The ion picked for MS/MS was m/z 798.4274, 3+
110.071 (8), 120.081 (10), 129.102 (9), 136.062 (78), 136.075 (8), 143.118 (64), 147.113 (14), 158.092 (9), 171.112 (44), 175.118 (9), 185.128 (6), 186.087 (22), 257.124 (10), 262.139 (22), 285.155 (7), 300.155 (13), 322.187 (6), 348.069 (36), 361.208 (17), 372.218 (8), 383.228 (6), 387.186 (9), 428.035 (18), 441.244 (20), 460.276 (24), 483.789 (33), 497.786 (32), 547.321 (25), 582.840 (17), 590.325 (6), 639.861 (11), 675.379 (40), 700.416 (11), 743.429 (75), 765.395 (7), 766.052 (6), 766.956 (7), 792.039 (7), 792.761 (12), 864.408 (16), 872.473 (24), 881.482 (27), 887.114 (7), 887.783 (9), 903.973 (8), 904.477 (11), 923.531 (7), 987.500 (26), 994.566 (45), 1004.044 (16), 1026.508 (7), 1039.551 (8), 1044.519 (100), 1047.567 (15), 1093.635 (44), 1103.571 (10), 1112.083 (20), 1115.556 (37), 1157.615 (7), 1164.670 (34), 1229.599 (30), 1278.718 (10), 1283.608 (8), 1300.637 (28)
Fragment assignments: y1-18 129.102, a2 143.118, y1 147.113, internal AN-28 158.092, b2 171.112, internal AN 186.087, internal ANA 257.124, y2 262.139, internal VAN 285.155, b3 300.155, y3 361.208, y7(2+) 372.218, internal PSVV 383.228, b4 387.186, b8(2+) 441.244, y4 460.276, b9(2+) 497.786, b10(2+) 547.321, b11(2+) 582.840, b12(2+) 639.861, b13(2+) 675.379, y7 743.429, y8 872.473, b8 881.482, y9 987.500, b9 994.566, y19(2+) 1004.044, y10-18 1026.508, y10 1044.519, y20(2+) 1047.567, b10 1093.635, y21-17(2+) 1103.571, y21(2+) 1112.083, y11 1115.556, b11 1164.670, y12 1229.599, b12 1278.718, y13-17 1283.608, y13 1300.637
Rank 1: AVESPLRQIVANAGDEPSVVVDK
Conf.: confident, 99%
Mods: none | Formula: C103H173N29O36 | Intensity explained: 74% | Cleavages seen: 16 of 22 | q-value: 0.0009 | Protein: Chaperonin GroEL (groEL, P30718) | Protein positions: 446-468 | Protein's organism: Pseudomonas aeruginosa

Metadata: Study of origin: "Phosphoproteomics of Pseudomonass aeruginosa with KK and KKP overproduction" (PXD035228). The sample originates from Pseudomonas aeruginosa PAO1. Recorded for this sample: strain: PAO1; genotype: overexpression of pfkA-pfkB-pfpC (KKP) from pHERD20T; treatment: L-arabinose induction; medium: LB with ampicillin. The digestion used trypsin. MS2 spectra: HCD, acquired on Q Exactive HF.